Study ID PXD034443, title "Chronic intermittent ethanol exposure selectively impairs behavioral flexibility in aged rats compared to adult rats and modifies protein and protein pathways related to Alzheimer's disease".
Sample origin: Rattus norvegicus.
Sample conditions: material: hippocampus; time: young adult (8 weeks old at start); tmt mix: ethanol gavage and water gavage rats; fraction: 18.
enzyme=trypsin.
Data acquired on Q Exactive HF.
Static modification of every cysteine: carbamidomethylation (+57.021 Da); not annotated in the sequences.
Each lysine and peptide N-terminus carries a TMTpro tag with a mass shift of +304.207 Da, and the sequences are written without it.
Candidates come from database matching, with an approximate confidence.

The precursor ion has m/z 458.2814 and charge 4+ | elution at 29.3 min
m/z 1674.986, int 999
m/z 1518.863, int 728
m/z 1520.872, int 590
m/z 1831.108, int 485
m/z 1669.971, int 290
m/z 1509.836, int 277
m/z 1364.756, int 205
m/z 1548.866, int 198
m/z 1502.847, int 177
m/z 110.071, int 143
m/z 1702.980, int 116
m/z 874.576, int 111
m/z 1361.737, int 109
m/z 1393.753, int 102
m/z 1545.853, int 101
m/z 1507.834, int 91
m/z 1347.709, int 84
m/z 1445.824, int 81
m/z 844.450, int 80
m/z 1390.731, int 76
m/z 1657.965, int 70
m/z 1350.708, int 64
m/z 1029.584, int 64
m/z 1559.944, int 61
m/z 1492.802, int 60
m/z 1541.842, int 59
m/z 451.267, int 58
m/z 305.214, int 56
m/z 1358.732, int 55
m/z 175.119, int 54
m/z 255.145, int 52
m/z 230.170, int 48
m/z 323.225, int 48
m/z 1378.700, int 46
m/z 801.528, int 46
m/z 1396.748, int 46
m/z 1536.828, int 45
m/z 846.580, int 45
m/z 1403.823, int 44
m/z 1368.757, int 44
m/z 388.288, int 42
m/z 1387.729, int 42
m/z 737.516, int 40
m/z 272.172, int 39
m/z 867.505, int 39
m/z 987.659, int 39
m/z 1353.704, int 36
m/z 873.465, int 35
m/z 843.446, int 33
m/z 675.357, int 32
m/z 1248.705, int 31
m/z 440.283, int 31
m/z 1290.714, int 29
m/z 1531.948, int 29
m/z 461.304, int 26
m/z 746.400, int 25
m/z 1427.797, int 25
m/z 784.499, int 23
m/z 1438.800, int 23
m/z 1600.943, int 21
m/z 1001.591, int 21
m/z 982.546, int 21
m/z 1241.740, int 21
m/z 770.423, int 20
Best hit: KHLPASHLYR (very likely)
Mods: only the fixed ones
Error: +2.4 ppm
Explained intensity: 9%
Cleavages seen: 7 of 9
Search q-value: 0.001
Precursor neutral mass: 1829.096 Da
Order taken from the database: S6-H7, L8-Y9
Peak assignments: 110.07 Imm-H; 175.12 y1; 305.21 tag ion; 451.27 y3; 675.36 y5; 737.52 b1; 746.40 y6; 843.45 y7; 846.58 a2; 874.58 b2; 987.66 b3